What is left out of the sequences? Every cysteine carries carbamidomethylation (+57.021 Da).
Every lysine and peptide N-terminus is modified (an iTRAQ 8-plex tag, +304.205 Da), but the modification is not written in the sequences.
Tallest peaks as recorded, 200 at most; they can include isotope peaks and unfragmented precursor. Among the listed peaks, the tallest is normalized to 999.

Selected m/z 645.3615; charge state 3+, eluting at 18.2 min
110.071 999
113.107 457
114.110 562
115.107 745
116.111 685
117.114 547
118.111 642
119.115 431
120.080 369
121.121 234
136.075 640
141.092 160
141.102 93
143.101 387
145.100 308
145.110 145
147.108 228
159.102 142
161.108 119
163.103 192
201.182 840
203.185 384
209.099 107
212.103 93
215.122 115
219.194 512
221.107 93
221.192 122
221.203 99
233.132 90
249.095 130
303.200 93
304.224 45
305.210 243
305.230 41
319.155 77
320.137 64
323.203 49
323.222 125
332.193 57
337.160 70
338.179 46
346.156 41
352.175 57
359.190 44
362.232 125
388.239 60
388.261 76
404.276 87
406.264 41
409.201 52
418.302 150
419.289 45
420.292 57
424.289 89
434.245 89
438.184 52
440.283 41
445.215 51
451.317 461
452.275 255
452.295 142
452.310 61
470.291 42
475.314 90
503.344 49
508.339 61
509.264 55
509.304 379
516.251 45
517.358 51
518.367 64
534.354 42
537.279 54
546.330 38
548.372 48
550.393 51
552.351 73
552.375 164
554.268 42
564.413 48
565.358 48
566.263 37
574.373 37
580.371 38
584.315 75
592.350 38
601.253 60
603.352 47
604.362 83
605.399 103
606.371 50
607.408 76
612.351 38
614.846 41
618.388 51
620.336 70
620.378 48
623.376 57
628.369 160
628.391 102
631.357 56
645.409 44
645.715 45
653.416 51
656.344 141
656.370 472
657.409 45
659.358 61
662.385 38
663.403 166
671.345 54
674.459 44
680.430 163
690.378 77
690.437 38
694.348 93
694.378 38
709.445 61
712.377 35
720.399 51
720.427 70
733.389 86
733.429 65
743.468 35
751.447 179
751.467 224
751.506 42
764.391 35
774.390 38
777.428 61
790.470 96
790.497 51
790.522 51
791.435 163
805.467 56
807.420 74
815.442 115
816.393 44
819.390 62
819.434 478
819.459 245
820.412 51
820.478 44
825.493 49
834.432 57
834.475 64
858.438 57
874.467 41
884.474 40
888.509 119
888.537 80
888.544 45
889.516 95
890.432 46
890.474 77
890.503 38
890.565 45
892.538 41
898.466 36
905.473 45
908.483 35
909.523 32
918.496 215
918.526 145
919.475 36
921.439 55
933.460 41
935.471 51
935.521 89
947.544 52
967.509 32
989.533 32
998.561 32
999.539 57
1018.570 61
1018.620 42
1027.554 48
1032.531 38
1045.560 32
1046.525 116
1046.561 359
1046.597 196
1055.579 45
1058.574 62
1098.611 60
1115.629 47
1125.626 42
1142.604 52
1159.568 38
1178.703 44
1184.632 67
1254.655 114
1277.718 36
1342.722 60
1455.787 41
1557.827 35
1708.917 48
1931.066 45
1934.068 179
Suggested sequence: FGFYVQHAQTK (confidence 0.99)
Modifications: only the fixed ones
Chemical formula: C77[13C]14H136N22[15N]2O22
Calculated mass: 1933.0671 Da
Measured neutral mass: 1933.063 Da
Order not shown by the fragments: none
Peaks accounted for: 451.317 y1; 552.375 y2; 680.430 y3; 751.467 y4; 888.509 y5; 1115.629 y7; 452.275 b1; 509.304 b2; 656.370 b3; 819.434 b4; 918.496 b5; 1046.561 b6; 1254.655 b8; 534.354 y2-H2O; 663.403 y3-NH3; 998.561 y6-H2O; 999.539 y6-NH3; 1098.611 y7-NH3; 631.357 y8-NH3++; 733.389 b10-H2O++; 424.289 a1; 628.369 a3; 791.435 a4; 890.503 a5; 1018.570 a6; 1934.068 precursor; 337.160 internal QHA; 110.071 Imm-H; 136.075 Imm-Y; 305.210 whole tag; 113.107 reporter ion; 114.110 reporter ion; 115.107 reporter ion; 116.111 reporter ion; 117.114 reporter ion; 118.111 reporter ion; 119.115 reporter ion; 121.121 reporter ion; 889.516 y5 iso1

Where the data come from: The sample originates from Arachis hypogaea. Sample details: run type: fraction series; material: shell; extract: high-pH reversed-phase peptide fraction; itraq channels: mixed treatment conditions. Protease: trypsin. Measurements were performed with TripleTOF 5600 as the instrument.